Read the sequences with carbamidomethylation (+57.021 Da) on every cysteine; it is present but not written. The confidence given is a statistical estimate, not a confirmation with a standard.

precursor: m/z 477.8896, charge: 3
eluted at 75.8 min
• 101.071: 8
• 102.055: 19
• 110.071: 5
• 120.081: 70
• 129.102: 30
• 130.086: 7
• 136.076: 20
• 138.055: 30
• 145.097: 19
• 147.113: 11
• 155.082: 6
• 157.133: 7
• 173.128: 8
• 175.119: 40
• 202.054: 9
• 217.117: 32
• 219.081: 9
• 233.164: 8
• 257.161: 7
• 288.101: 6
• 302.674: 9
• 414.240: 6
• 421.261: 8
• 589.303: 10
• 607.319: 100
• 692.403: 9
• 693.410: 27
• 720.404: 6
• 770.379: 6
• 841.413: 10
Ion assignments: 175.12 (y1 +R) | 421.26 (y3 +FV) | 607.32 (y5 +EG) | 720.40 (y6 +I) | 219.08 (b2 +AM[Oxidation]) | 257.16 (y2-NH3) | 589.30 (y5-H2O) | 155.08 (b2-CH4SO) | 102.06 (imm E) | 120.08 (imm F)
Call: AM[Oxidation]FDGSSIEGFVR
P(correct): 90%
Modified residues: oxidation on M2 | Calculated monoisotopic mass: 1430.6500 Da | Matched intensity: 51% | Bonds covered: 5 of 12 | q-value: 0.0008 | Protein: Glutamine synthetase (glnA, A0AAX1K149) | Position in protein: 51-63 | Precursor neutral mass: 1430.647 Da | Order not fixed by the main ion series: A1-M2, F3-S7, E9-G10, F11-V12

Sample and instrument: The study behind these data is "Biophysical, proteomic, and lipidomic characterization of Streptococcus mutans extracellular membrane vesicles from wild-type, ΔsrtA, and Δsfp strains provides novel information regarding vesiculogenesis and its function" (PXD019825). The sample comes from Streptococcus mutans serotype C. Recorded for this sample: material: cytoplasmic membrane; medium: Terleckyj defined medium; genotype: srtA deletion. Protease used: trypsin. MS used: Q Exactive HF.